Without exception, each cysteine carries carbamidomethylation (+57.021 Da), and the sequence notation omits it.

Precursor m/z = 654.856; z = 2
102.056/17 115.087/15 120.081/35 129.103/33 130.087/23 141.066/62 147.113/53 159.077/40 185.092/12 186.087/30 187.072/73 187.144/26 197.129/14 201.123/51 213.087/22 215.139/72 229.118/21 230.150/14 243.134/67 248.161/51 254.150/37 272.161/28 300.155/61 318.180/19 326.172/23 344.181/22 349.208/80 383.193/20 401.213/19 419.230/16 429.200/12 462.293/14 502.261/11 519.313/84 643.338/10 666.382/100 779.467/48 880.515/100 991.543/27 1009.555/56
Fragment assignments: 102.056: imm E, 120.081: imm F, 129.103: y1-H2O+, 130.087: y1-NH3+, 147.113: y1+, 159.077: a2+, 187.072: b2+, 187.144: internal-TL-CO, 197.129: internal-TL-H2O, 201.123: internal-N[+0.9840]L-CO, 215.139: internal-TL, 229.118: internal-N[+0.9840]L, 230.150: y2-H2O+, 243.134: internal-LE, 248.161: y2+, 272.161: a3+, 300.155: b3+, 318.180: internal-LFG, 326.172: internal-LET-H2O, 344.181: internal-LET, 349.208: y3+, 419.230: internal-TLFG, 429.200: b4+, 462.293: y4+, 519.313: y5+, 666.382: y6+, 779.467: y7+, 880.515: y8+, 991.543: y9-H2O+, 1009.555: y9+
Peptide: AN[+0.9840]LETLFGLTTK
Assignment confidence: confident
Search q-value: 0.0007
Precursor neutral mass: 1307.697 Da
Residues whose order the peaks leave open: A1-N2

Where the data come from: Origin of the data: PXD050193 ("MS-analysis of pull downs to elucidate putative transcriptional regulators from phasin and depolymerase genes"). The analysed material came from Cupriavidus necator H16. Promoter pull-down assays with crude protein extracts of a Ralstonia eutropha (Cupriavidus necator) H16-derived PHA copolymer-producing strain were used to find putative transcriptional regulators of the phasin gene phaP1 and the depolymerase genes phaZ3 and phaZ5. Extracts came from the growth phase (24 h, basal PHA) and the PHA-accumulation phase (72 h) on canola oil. Sample conditions: strain: Re2058/pCB113 (derived from H16); material: promoter pull-down eluate from crude protein extract; medium: mineral salts medium with canola oil and urea; treatment: promoter DNA pull-down. Digestion: trypsin. Analysis was carried out on Q Exactive HF. Peaks come from MaxQuant's processed lists, in which most multiply charged fragments are given as 1+.